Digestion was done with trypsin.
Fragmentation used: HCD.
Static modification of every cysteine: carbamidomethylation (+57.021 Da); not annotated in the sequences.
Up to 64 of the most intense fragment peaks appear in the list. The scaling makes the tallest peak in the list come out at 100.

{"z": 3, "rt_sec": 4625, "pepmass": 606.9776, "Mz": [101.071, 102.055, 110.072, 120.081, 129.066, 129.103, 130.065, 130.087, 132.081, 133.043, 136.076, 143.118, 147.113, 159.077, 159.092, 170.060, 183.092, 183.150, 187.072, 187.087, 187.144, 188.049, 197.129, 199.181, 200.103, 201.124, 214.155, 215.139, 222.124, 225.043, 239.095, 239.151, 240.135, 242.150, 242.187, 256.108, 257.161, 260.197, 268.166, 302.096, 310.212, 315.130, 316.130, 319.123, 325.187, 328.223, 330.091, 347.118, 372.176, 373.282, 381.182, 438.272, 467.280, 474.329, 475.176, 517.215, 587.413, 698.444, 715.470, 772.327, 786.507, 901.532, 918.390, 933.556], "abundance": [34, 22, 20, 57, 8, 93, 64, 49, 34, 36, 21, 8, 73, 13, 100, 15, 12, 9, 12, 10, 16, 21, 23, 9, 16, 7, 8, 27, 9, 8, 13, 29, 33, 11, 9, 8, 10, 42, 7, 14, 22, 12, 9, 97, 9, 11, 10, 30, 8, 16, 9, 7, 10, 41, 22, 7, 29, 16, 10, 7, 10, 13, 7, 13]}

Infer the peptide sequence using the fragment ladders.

Given a precursor m/z of 606.9776 and a charge of 3+, the neutral mass equals 1817.911 Da.

y series read C-terminus first; origin at water plus a proton (19.018):
y1 147.113: +128.095 = K
y2 260.197: +113.084 = L/I
y3 373.282: +113.085 = L/I
y4 474.329: +101.047 = T
y5 587.413: +113.084 = L/I
y6 715.470: +128.057 = Q
y7 786.507: +71.037 = A
y8 901.532: +115.025 = D
Beyond the last y ion, up to the whole peptide (MH+): 917.39 = an unresolved gap

With a proton (1.007) as the starting point, the b ladder from the N-terminus reads:
b2 347.118: +346.111 = perhaps C(+57.02) + W (order unknown)
b3 475.176: +128.058 = Q
b ion 918.390: +443.214 = an unresolved gap

The steps fix {346.111}Q{443.214}DAQLTLLK, where a mass stands for residues that they leave open. Each L may be isoleucine.

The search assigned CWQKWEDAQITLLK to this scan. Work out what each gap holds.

C(+57.02)W accounts for the 346.111 gap (calc. 346.110).
KWE accounts for the 443.214 gap (calc. 443.217).
Total: 1817.913 Da calculated, 1817.911 Da from the precursor.

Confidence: confident, 99%
Peak annotations: 159.092 Imm-W | 319.123 a2 | 129.103 y1-H2O | 147.113 y1 | 130.087 y1-NH3 | 260.197 y2 | 474.329 y4 | 133.043 a1 | 101.071 Imm-Q | 347.118 b2 | 587.413 y5 | 215.139 internal-IT | 197.129 internal-IT-H2O | 102.055 Imm-E | 310.212 internal-ITL-H2O | 475.176 b3 | 373.282 y3 | 187.144 y3 2+ | 200.103 internal-AQ | 698.444 y6-NH3 | 901.532 y8 | 159.077 internal-DA-CO | 187.072 internal-DA | 315.130 internal-DAQ | 328.223 internal-ITL | 242.150 internal-QI | 786.507 y7 | 715.470 y6 | 257.161 internal-QK | 316.130 internal-WE | 242.187 y2-H2O | 214.155 internal-QI-CO | 918.390 b6 | 772.327 b5-NH3 | 517.215 b7 2+